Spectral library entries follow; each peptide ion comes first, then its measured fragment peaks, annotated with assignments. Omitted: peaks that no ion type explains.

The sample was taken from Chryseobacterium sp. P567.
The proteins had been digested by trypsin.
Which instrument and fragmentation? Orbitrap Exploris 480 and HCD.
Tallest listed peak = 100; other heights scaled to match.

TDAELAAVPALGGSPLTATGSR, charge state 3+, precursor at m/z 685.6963
141.1022 40 int PA-CO
169.0970 66 int PA
171.1127 6 int AV
175.1189 18 y1
183.1490 26 int PL-CO
185.1284 11 int LA
189.0868 10 a2
197.1285 6 int VP
201.0869 16 int AE
211.1440 13 int PL
217.0817 39 b2
256.1654 12 int LAA
268.1653 8 int AVP
282.1811 18 int PAL
288.1190 26 b3
314.1709 15 int AEL
316.1137 12 int DAE
319.1723 8 y3
339.2026 12 int AAVP
385.2080 7 int AELA
392.7191 6 y8-H2O++
401.7246 14 y8++
417.1616 19 b4
420.2205 14 y4
483.2563 9 int PALGGS
491.2576 22 y5
512.2340 7 b5-H2O
530.2444 9 b5
583.2724 11 b6-H2O
592.3046 56 y6
601.2823 15 b6
642.8481 7 y14++
654.3086 15 b7-H2O
672.3192 32 b7
705.3883 24 y7
771.3873 18 b8
802.4406 100 y8
889.4722 13 y9
946.4936 29 y10
985.5032 14 y11-H2O
1003.5153 92 y11
1116.6003 26 y12
1187.6372 16 y13
1266.6797 6 y14-H2O
1284.6898 23 y14
How sure: very high, 99%

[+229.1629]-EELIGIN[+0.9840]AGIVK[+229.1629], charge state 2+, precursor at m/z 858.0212
230.1702 68 whole tag
331.2183 9 a1
359.2129 24 b1
376.2758 63 y1
460.2603 10 a2
475.3440 29 y2
488.2556 64 b2
573.3439 15 a3
588.4284 6 y3
601.3395 84 b3
645.4500 27 y4
686.4284 10 a4
714.4236 53 b4
716.4868 100 y5
771.4448 56 b5
814.4880 5 y6-NH3
831.5131 72 y6
849.0187 16 prec-H2O++
884.5280 35 b6
944.5964 10 y7
999.5541 66 b7
1001.6179 49 y8
1070.5925 10 b8
1114.7054 16 y9
1127.6101 11 b9
1212.7028 3 a10
1227.7817 10 y10
1240.6982 10 b10
1339.7726 9 b11
1356.8289 5 y11
How sure: very high, 99%